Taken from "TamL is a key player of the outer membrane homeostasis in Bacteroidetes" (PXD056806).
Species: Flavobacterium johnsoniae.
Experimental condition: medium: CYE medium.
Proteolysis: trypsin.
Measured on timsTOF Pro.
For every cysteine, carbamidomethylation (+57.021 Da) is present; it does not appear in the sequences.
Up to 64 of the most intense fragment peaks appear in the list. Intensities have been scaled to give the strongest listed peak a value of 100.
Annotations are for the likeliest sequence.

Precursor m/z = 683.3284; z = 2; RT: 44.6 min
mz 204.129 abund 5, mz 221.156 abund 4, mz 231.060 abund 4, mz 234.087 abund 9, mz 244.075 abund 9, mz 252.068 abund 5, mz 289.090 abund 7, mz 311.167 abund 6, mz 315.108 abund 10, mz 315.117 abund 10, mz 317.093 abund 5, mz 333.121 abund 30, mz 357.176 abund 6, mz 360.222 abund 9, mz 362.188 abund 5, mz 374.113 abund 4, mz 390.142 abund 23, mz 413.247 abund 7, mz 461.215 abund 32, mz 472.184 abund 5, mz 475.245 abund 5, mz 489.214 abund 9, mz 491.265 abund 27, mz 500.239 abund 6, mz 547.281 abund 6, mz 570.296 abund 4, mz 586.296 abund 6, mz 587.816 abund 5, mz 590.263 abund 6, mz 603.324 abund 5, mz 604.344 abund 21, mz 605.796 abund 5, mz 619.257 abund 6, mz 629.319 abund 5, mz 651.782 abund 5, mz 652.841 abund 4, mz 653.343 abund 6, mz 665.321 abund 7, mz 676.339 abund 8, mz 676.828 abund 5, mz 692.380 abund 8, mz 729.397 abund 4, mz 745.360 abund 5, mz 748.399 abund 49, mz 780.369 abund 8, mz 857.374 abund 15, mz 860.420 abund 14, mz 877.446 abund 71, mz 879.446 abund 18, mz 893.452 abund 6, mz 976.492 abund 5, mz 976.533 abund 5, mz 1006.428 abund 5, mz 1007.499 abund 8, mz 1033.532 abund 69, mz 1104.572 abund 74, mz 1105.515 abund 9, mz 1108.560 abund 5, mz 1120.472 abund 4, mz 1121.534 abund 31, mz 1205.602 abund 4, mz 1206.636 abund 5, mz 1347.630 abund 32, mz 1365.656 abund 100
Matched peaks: {"a2": 234.09, "b2-H2O": 244.08, "b3-H2O": 315.11, "b3": 333.12, "int. AGVE": 357.18, "y3": 360.22, "b4": 390.14, "a5": 461.22, "b5": 489.21, "y4": 491.27, "y12++": 603.32, "y5": 604.34, "y7": 748.40, "b9-H2O": 857.37, "y8-NH3": 860.42, "y8": 877.45, "b10": 1006.43, "y10": 1033.53, "y11": 1104.57, "b11": 1120.47, "y12": 1205.60}
ID: CTAGVEGSIMNVK
Posterior probability: 0.99
Other candidates: none close
Modifications: only the fixed ones
Molecular formula: C55H96N16O20S2
Share of listed intensity explained: 55%
Cleavages seen: 10 of 12
From protein: Outer membrane protein beta-barrel domain-containing protein (Fjoh_0417, A5FMW9)
Species: Flavobacterium johnsoniae
Measured neutral mass: 1364.642 Da
Residues the ladder does not order: G7-S8, V12-K13